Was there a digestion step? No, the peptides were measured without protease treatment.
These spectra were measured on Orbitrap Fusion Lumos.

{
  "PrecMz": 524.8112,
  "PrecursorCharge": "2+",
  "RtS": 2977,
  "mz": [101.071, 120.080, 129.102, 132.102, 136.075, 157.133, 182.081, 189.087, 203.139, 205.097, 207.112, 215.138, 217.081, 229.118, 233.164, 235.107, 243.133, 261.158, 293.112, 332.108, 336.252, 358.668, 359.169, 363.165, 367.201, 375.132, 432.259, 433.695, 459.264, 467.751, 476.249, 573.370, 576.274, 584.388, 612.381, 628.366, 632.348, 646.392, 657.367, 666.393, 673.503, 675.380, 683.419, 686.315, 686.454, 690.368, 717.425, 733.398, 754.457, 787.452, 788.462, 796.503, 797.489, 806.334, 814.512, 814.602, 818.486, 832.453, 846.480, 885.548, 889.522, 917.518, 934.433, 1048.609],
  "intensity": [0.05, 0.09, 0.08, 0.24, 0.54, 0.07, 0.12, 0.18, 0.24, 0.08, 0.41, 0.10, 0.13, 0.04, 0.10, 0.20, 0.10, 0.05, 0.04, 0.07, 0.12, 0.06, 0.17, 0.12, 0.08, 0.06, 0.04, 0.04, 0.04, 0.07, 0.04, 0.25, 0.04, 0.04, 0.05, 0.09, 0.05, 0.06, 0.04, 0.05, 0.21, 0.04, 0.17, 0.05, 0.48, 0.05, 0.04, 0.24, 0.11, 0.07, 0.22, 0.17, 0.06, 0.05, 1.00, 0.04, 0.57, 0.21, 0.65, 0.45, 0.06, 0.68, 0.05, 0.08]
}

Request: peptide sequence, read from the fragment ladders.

Neutral precursor mass: 1047.608 Da, from m/z 524.8112 at charge 2+.

Start at 19.018 (water plus a proton) and follow the y series from the C-terminus:
y1 132.102: +113.084 = L/I
y2 203.139: +71.037 = A
y ion 573.370: +370.231 = an unresolved gap
y ion 686.454: +113.084 = L/I
y ion 814.512: +128.058 = Q
y ion 885.548: +71.036 = A
MH+ minus the last y ion: 163.07 = Y

The b ladder begins at 1.007 (a proton) and is read from the N-terminus:
b2 235.107: +234.100 = a gap consistent with A + Y, or F + S, or H + P
b3 363.165: +128.058 = Q
b4 476.249: +113.084 = L/I
b5 632.348: +156.099 = R
b6 733.398: +101.050 = T
b7 846.480: +113.082 = L/I
b8 917.518: +71.038 = A
Spacing between the final b ion and MH+ minus water: 113.09 = L/I

Peptide matched to the spectrum: YAQIRTIAI, computed mass 1047.608 Da. Note that the steps do not separate L from I.

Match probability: 0.99
What each peak is: 814.512 y7, 917.518 b8, 846.480 b7, 818.486 a7, 136.075 imm. Y, 686.454 y6, 885.548 y8, 207.112 a2, 573.370 y5, 132.102 y1, 733.398 b6, 203.139 y2, 235.107 b2, 796.503 y7-H2O, 363.165 b3, 215.138 int. TI, 1048.609 prec, 367.201 b6^2+, 797.489 y7-NH3, 889.522 a8, 632.348 b5, 101.071 imm. Q, 476.249 b4, 459.264 b8^2+
Likely interfering peptide: SEDATIKVW/2 at m/z 524.77, with 205.097 y1, 217.081 b2, 332.108 b3, 432.259 y3, 646.392 y5, 717.425 y6, 832.453 y7